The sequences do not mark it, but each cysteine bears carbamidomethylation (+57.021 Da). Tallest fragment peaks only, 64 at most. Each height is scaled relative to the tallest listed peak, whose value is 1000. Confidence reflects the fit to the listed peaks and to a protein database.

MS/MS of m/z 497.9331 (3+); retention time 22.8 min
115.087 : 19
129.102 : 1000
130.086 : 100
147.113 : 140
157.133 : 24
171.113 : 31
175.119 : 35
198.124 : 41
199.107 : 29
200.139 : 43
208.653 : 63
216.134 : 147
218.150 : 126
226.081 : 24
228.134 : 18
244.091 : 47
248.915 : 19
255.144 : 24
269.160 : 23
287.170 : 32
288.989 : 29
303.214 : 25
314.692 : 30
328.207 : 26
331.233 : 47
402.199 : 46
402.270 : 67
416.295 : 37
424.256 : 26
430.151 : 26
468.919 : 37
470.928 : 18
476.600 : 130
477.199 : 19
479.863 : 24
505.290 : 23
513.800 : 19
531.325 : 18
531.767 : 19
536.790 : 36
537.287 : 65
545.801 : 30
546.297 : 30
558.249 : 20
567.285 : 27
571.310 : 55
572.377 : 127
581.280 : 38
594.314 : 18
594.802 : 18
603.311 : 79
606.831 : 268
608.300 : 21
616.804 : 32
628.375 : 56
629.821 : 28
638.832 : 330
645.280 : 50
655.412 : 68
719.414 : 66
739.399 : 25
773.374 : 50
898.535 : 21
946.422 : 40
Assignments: 147.11 -> y1 +K | 218.15 -> y2 +A | 331.23 -> y3 +L | 402.27 -> y4 +A | 572.38 -> y6 +GI | 719.41 -> y7 +M(ox) | 424.26 -> y8++ +K | 545.80 -> y10++ +QD | 603.31 -> y11++ +D | 638.83 -> y12++ +A | 468.92 -> y13+++ +K | 216.13 -> b2 +SK | 287.17 -> b3 +A | 402.20 -> b4 +D | 645.28 -> b6 +QD | 773.37 -> b7 +K | 581.28 -> b11++ | 129.10 -> y1-H2O | 130.09 -> y1-NH3 | 200.14 -> y2-H2O | 655.41 -> y7-CH4SO | 898.54 -> y9-CH4SO | 513.80 -> y10-CH4SO++ | 536.79 -> y10-H2O++ | 537.29 -> y10-NH3++ | 571.31 -> y11-CH4SO++ | 594.31 -> y11-H2O++ | 594.80 -> y11-NH3++ | 606.83 -> y12-CH4SO++ | 629.82 -> y12-H2O++ | 198.12 -> b2-H2O | 199.11 -> b2-NH3 | 269.16 -> b3-H2O | 476.60 -> p-CH4SO+++ | 171.11 -> int. GI | 244.09 -> int. DQ | 546.30 -> y10++ 13C
Sequences that fit: {"SKADQDKM(ox)GIALAK": "99%"}
Modifications: oxidation on M8
Molecular formula: C62H110N18O22S
Error: +0.8 ppm
Matched intensity: 83%
Cleavages seen: 11 of 13
Protein match: Elongation factor G (fusA, A0ABN3ZF15)
Residues: 415-428
Taxon: Bacillus atrophaeus
Observed mass: 1490.777 Da
Order taken from the database: Q5-D6, G9-I10

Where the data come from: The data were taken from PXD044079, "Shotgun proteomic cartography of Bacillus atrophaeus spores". Sampled organism(s): Bacillus atrophaeus ATCC 9372. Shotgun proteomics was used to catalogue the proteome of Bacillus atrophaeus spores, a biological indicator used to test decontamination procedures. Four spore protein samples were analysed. Sample conditions: strain: ATCC 9372; material: spores; extract: SDS-PAGE single band, trypsin digest. The digest was prepared with trypsin. Instrument: Q Exactive HF.